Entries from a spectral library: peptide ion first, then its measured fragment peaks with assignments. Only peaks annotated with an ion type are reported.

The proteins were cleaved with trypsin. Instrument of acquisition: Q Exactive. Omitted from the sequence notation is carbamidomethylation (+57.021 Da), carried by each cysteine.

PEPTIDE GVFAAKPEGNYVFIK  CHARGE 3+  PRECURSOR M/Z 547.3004
120.08 50 imm F
129.10 100 a2
130.09 4 y1-17
136.08 4 imm Y
147.11 8 y1
157.10 12 b2
191.12 7 int FA-28
200.14 14 int AK
219.11 9 int FA
260.20 5 y2
271.18 2 int AAK
290.15 3 int FAA
304.17 3 b3
407.27 5 y3
506.34 3 y4
533.78 8 y9^2
597.83 6 y10^2
633.36 3 y11^2
668.87 8 y12^2
742.40 8 y13^2
840.47 3 y7
969.52 2 y8
1048.54 2 y9-18
1066.56 37 y9
Assignment confidence: 99%

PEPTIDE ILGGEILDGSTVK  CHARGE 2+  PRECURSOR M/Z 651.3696
102.06 2 imm E
115.05 2 int GG
129.10 2 y1-18
130.09 2 y1-17
143.12 2 int LG-28
147.11 5 y1
171.11 3 int LG
187.07 2 int GE
199.18 100 a2
215.14 2 int EI-28
227.18 30 b2
228.14 3 int LGG
243.13 2 int EI
244.09 9 int GGE
246.18 3 y2
284.20 5 b3
300.16 2 int GEI
341.22 1 b4
347.23 4 y3
357.18 14 int LGGE
434.26 2 y4
442.27 6 a5
452.25 2 b5-18
470.26 9 b5
491.28 24 y5
555.35 2 a6
583.35 2 b6
594.83 2 y12^2
606.31 18 y6
701.38 2 y7-18
719.40 28 y7
832.48 17 y8
961.52 6 y9
1018.55 12 y10
1057.55 5 y11-18
1075.57 98 y11
1188.65 17 y12
Assignment confidence: 99%

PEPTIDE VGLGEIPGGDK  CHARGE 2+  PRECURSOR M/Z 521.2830
72.08 48 imm V
84.05 14 imm E-18
84.08 11 imm K-17
86.10 100 imm L/I
129.10 22 a2
147.11 8 y1
157.10 11 b2
473.24 50 y5
586.32 7 y6
772.39 28 y8
942.50 14 y10
Assignment confidence: 99%